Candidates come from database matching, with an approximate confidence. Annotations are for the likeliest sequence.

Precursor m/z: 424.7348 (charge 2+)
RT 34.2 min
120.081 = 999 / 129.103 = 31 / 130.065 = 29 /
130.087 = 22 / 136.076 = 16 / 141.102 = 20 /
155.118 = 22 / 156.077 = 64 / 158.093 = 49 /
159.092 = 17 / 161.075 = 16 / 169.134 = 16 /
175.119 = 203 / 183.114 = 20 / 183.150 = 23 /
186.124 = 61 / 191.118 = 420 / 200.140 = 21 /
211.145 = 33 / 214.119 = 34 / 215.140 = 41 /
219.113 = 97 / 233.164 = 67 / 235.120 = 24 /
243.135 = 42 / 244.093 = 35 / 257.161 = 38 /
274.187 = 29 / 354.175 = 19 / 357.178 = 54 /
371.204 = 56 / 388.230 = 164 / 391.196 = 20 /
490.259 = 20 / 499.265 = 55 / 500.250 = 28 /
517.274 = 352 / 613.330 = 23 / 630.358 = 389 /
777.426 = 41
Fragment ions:
120.081,immonium F
191.118,a2
630.358,y5
517.274,y4
175.119,y1
388.230,y3
219.113,b2
186.124,int NV-CO
371.204,y3-NH3
499.265,y4-H2O
357.178,int IEN
158.093,y1-NH3
243.135,int IE
215.140,int IE-CO
777.426,y6
257.161,y2-NH3
244.093,int EN
214.119,int NV
274.187,y2
500.250,y4-NH3
613.330,y5-NH3
Call: AFIENVR, very high, 99%
Calculated mass: 847.4552 Da; Matched intensity: 86%; Source protein: 6-phosphogluconate dehydrogenase, decarboxylating (gnd, B4ESZ4); Species: Proteus mirabilis; Order taken from the database: none

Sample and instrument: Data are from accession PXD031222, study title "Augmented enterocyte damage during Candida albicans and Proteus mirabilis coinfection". The study's record names Candida albicans and Proteus mirabilis HI4320. Conditions of this sample: strain: HI4320; medium: KBM cell culture medium; treatment: none (unconditioned medium); time: 5 h. The protease here was trypsin. Instrument of acquisition: Q Exactive HF.